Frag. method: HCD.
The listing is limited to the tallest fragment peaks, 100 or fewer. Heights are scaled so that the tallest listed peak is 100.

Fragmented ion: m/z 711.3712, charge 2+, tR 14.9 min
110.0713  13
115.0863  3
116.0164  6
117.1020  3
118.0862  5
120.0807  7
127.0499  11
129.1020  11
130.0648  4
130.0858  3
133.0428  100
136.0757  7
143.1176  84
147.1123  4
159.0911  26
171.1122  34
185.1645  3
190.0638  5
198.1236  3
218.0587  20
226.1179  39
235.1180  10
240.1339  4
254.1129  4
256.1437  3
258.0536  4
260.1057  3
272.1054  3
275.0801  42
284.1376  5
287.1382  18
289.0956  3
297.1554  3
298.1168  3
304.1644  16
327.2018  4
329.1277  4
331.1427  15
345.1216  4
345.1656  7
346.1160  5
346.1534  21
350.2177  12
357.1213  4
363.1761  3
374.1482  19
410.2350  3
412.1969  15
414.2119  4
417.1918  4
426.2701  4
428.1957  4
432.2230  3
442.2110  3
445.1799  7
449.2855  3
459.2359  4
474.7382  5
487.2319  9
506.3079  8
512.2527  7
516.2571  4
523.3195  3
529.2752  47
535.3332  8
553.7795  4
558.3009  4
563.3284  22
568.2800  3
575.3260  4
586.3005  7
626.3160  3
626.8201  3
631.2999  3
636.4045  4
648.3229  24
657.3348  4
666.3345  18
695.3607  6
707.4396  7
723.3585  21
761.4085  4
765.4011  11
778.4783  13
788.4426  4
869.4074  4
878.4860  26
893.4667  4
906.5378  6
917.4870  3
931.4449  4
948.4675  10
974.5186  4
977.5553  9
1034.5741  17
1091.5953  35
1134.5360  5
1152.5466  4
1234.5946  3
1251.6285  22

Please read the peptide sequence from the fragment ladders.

The neutral mass of the precursor (m/z 711.3712, 2+) is 1420.728 Da.

y ions: C-terminus first, starting mass water plus a proton (19.018):
y1 118.0862: +99.0684 = V
y2 304.1644: +186.0782 = W
y3 432.2230: +128.0586 = Q
y4 529.2752: +97.0522 = P
y5 666.3345: +137.0593 = H
y6 765.4011: +99.0666 = V
y7 878.4860: +113.0849 = L/I
y8 977.5553: +99.0693 = V
y9 1034.5741: +57.0188 = G
y10 1091.5953: +57.0212 = G
y11 1251.6285: +160.0332 = C(+57.02)
Gap from the last y ion to MH+: 170.11 = a gap (could be A + V, or G + L/I, in either order)

In the b series, reading runs from the N-terminus and begins at a proton (1.007):
b2 171.1122: +170.1049 = a gap (could be A + V, or G + L/I, in either order)
b3 331.1427: +160.0305 = C(+57.02)
b? 657.3348: +326.1921 = residues not identified by this step
b? 893.4667: +236.1319 = a gap (could be H + V, in either order)

Partial sequence: {170.1049}C[Carbamidomethyl]GGVLVHPQWV. Each L may be isoleucine.

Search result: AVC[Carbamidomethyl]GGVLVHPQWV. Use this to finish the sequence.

170.1049 Da is AV, whose residues add up to 170.106.
Whole peptide: calculated 1420.729 Da, measured 1420.728.

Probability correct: 99%
Labelled peaks:
133.0428 imm(C(cam))
143.1176 a2
529.2752 y4
275.0801 internal C[Carbamidomethyl]GG
1091.5953 y10
171.1122 b2
159.0911 imm(W)
878.4860 y7
1251.6285 y11
374.1482 internal VC[Carbamidomethyl]GG
666.3345 y5
1034.5741 y9
304.1644 y2
412.1969 internal PQW
331.1427 b3
110.0713 imm(H)
350.2177 internal LVH
765.4011 y6
977.5553 y8
512.2527 y4-17
118.0862 y1
414.2119 y3-18
657.3348 b7
327.2018 internal GGVL
893.4667 b9
432.2230 y3
449.2855 internal VLVH
1234.5946 y11-17
626.8201 y11^2+i
626.3160 y11^2
363.1761 internal HPQ